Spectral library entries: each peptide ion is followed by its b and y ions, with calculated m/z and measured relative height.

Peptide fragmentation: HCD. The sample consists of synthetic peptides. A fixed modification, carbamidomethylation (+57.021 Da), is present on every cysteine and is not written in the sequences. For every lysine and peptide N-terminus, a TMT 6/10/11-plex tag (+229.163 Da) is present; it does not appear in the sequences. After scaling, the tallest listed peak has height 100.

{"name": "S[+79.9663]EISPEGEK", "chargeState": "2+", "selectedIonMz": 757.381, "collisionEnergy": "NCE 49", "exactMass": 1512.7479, "ions": [[376.276, 100, "y1+"], [397.169, 33, "b1+"], [505.318, 16, "y2+"], [526.211, 8, "b2+"], [562.340, 71, "y3+"], [691.382, 14, "y4+"], [788.435, 41, "y5+"], [875.467, 16, "y6+"], [988.551, 3, "y7+"]]}

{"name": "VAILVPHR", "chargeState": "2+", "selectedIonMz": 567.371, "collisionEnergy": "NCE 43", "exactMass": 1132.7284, "ions": [[175.119, 97, "y1+"], [312.178, 3, "y2+"], [329.239, 39, "b1+"], [400.276, 57, "b2+"], [409.231, 45, "y3+"], [508.299, 8, "y4+"], [513.360, 83, "b3+"], [621.383, 11, "y5+"], [626.444, 100, "b4+"], [725.512, 38, "b5+"], [734.467, 9, "y6+"], [805.504, 28, "y7+"]]}

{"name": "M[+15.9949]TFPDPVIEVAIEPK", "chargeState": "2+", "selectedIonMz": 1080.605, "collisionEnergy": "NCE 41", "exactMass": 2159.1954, "ions": [[376.276, 17, "y1+"], [377.206, 8, "b1+"], [473.328, 100, "y2+"], [478.253, 9, "b2+"], [602.371, 12, "y3+"], [625.322, 7, "b3+"], [715.455, 6, "y4+"], [786.492, 7, "y5+"], [837.401, 9, "b5+"], [885.561, 3, "y6+"], [1014.603, 2, "y7+"], [1033.523, 3, "b7+"], [1127.687, 1, "y8+"], [1323.808, 2, "y10+"]]}

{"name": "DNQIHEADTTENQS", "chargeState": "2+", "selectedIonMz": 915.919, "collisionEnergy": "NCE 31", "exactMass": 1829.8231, "ions": [[234.108, 17, "y2+"], [345.197, 14, "b1+"], [348.151, 20, "y3+"], [519.264, 18, "b7++"], [576.778, 97, "b8++"], [587.299, 44, "b3+"], [627.302, 33, "b9++"], [677.825, 27, "b10++"], [700.383, 78, "b4+"], [742.347, 74, "b11++"], [799.368, 100, "b12++"], [837.442, 65, "b5+"], [863.398, 94, "b13++"], [966.484, 66, "b6+"], [1037.521, 36, "b7+"], [1152.548, 36, "b8+"]]}

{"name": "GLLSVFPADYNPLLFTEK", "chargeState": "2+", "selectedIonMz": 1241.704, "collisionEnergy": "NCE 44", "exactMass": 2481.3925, "ions": [[287.192, 44, "b1+"], [376.276, 23, "y1+"], [400.276, 68, "b2+"], [505.318, 11, "y2+"], [513.360, 59, "b3+"], [600.392, 100, "b4+"], [606.366, 15, "y3+"], [699.460, 38, "b5+"], [753.434, 16, "y4+"], [846.529, 29, "b6+"], [866.518, 9, "y5+"], [979.603, 1, "y6+"], [1014.619, 2, "b8+"], [1076.655, 10, "y7+"], [1129.646, 9, "b9+"], [1292.709, 1, "b10+"], [1406.752, 3, "b11+"]]}

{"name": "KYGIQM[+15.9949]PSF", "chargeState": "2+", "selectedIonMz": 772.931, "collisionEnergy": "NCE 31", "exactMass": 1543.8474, "ions": [[166.086, 1, "y1+"], [253.118, 10, "y2+"], [350.171, 38, "y3+"], [460.802, 16, "b4++"], [497.206, 4, "y4+"], [524.831, 100, "b5++"], [587.428, 14, "b1+"], [598.349, 46, "b6++"], [690.391, 9, "b8++"], [750.491, 6, "b2+"], [807.513, 11, "b3+"], [920.597, 17, "b4+"], [1048.656, 29, "b5+"], [1195.691, 8, "b6+"]]}

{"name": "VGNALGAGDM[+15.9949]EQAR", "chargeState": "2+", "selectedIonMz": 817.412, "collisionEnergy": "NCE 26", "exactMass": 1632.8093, "ions": [[175.119, 30, "y1+"], [246.156, 5, "y2+"], [329.239, 49, "b1+"], [374.215, 26, "y3+"], [386.260, 13, "b2+"], [500.303, 22, "b3+"], [503.257, 4, "y4+"], [571.340, 37, "b4+"], [650.293, 81, "y5+"], [684.424, 54, "b5+"], [741.446, 14, "b6+"], [765.320, 3, "y6+"], [812.483, 23, "b7+"], [822.341, 11, "y7+"], [869.504, 7, "b8+"], [950.400, 31, "y9+"], [984.531, 100, "b9+"], [1063.484, 17, "y10+"], [1131.567, 4, "b10+"], [1134.521, 14, "y11+"], [1248.564, 4, "y12+"], [1260.609, 15, "b11+"], [1305.585, 29, "y13+"], [1388.668, 4, "b12+"], [1459.705, 9, "b13+"]]}

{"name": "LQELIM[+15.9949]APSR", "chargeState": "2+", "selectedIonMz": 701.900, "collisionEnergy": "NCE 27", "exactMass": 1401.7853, "ions": [[175.119, 28, "y1+"], [343.254, 100, "b1+"], [359.204, 23, "y3+"], [430.241, 18, "y4+"], [471.313, 30, "b2+"], [577.276, 14, "y5+"], [600.355, 58, "b3+"], [690.360, 16, "y6+"], [713.440, 40, "b4+"], [803.444, 40, "y7+"], [826.524, 37, "b5+"], [932.487, 23, "y8+"], [973.559, 37, "b6+"], [1044.596, 70, "b7+"], [1060.546, 81, "y9+"], [1228.681, 18, "b9+"]]}

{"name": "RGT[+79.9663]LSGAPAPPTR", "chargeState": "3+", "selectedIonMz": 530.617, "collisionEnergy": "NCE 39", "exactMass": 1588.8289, "ions": [[175.119, 39, "y1+"], [193.639, 5, "b1++"], [222.150, 14, "b2++"], [235.640, 51, "y4++"], [276.167, 2, "y2+"], [312.657, 24, "b3++"], [319.685, 27, "y6++"], [369.199, 1, "b4++"], [373.219, 21, "y3+"], [386.271, 3, "b1+"], [412.715, 6, "b5++"], [441.226, 19, "b6++"], [443.293, 2, "b2+"], [470.272, 94, "y4+"], [476.744, 24, "b7++"], [525.271, 7, "b8++"], [541.309, 29, "y5+"], [560.789, 10, "b9++"], [638.362, 100, "y6+"], [709.399, 9, "y7+"], [766.421, 31, "y8+"], [853.453, 20, "y9+"], [952.481, 2, "b7+"], [966.537, 13, "y10+"]]}

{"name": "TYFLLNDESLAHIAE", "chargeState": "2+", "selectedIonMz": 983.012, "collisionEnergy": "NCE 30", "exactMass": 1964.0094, "ions": [[148.060, 2, "y1+"], [331.218, 4, "b1+"], [469.241, 21, "y4+"], [494.281, 6, "b2+"], [540.278, 6, "y5+"], [641.350, 8, "b3+"], [740.394, 2, "y7+"], [754.434, 15, "b4+"], [817.425, 100, "b12++"], [867.518, 16, "b5+"], [869.436, 2, "y8+"], [873.967, 34, "b13++"], [909.485, 23, "b14++"], [981.561, 5, "b6+"], [1096.588, 10, "b7+"], [1225.630, 6, "b8+"], [1312.662, 10, "b9+"], [1425.746, 8, "b10+"], [1496.783, 20, "b11+"]]}

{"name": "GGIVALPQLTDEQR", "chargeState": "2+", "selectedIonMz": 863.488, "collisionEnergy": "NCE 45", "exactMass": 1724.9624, "ions": [[175.119, 53, "y1+"], [287.192, 22, "b1+"], [303.178, 63, "y2+"], [344.213, 84, "b2+"], [432.220, 45, "y3+"], [457.297, 100, "b3+"], [547.247, 5, "y4+"], [556.366, 85, "b4+"], [627.403, 78, "b5+"], [648.295, 4, "y5+"], [740.487, 20, "b6+"], [761.379, 3, "y6+"], [965.598, 2, "b8+"], [986.490, 8, "y8+"], [1099.574, 2, "y9+"], [1170.611, 2, "y10+"], [1269.680, 1, "y11+"]]}

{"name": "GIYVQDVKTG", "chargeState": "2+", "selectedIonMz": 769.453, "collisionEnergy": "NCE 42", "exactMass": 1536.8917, "ions": [[287.192, 98, "b1+"], [400.276, 100, "b2+"], [534.345, 45, "y3+"], [563.339, 99, "b3+"], [633.413, 52, "y4+"], [662.407, 38, "b4+"], [681.413, 6, "b8++"], [748.440, 19, "y5+"], [790.466, 18, "b5+"], [876.499, 14, "y6+"], [905.493, 73, "b6+"], [975.567, 10, "y7+"], [1004.561, 8, "b7+"], [1138.631, 4, "y8+"]]}

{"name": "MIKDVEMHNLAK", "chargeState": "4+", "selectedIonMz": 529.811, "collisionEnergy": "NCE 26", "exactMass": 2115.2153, "ions": [[280.702, 1, "y3++"], [337.724, 2, "y4++"], [376.276, 18, "y1+"], [406.253, 10, "y5++"], [447.313, 63, "y2+"], [471.773, 20, "y6++"], [473.793, 15, "b4++"], [474.295, 6, "b2+"], [481.602, 37, "b8+++"], [519.616, 100, "b9+++"], [523.328, 4, "b5++"], [548.317, 11, "y10+++"], [557.310, 45, "b10+++"], [560.397, 32, "y3+"], [580.990, 10, "b11+++"], [585.829, 7, "y8++"], [587.849, 55, "b6++"], [653.369, 60, "b7++"], [674.440, 31, "y4+"], [721.899, 18, "b8++"], [778.920, 2, "b9++"]]}